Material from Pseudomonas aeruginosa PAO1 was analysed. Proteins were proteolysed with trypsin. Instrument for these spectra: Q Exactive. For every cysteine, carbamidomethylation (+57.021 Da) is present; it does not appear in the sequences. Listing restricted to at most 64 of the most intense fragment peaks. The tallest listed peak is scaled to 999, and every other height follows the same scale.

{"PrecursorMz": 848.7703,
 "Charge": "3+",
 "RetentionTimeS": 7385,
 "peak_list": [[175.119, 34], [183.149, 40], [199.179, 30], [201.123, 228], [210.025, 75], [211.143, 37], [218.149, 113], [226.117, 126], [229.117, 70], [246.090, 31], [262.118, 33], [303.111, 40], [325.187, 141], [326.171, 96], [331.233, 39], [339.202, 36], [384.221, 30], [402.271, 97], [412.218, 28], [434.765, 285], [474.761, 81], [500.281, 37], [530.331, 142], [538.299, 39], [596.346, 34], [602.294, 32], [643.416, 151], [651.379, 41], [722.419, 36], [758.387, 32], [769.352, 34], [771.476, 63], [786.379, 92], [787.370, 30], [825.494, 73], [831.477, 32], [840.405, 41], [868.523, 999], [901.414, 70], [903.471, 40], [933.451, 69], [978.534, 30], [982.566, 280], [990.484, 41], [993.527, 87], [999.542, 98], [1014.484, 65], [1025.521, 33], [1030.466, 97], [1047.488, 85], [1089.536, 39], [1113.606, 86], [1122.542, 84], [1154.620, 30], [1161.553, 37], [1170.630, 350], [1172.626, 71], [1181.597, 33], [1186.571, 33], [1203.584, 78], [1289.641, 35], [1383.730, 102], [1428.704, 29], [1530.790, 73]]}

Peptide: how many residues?
Number of residues: 24.

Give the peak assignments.
218.149 is y2, 331.233 is y3, 402.271 is y4, 530.331 is y5, 643.416 is y6, 771.476 is y7, 868.523 is y8, 434.765 is y8^2, 982.566 is y9, 1113.606 is y10, 1170.630 is y11, 1383.730 is y14, 1530.790 is y15, 229.117 is b2, 326.171 is b3, 901.414 is b8, 1014.484 is b9, 1161.553 is b10, 201.123 is a2, 183.149 is LP-CO internal, 211.143 is LP internal, 226.117 is PQ internal, 246.090 is MN internal, 262.118 is FGG internal, 303.111 is GMN internal, 325.187 is PLN internal, 339.202 is PQI internal, 384.221 is QALA internal, 412.218 is PLNS internal, 538.299 is PQIQA internal, 651.379 is PQIQAL internal

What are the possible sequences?
DLPLNSTCIFGGVGMNPQIQALAK (confidence 99%)

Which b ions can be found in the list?
b2, b3, b8, b9 and b10.

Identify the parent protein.
ATP-dependent RNA helicase RhlE (rhlE, Q9I689), residues 105 to 128.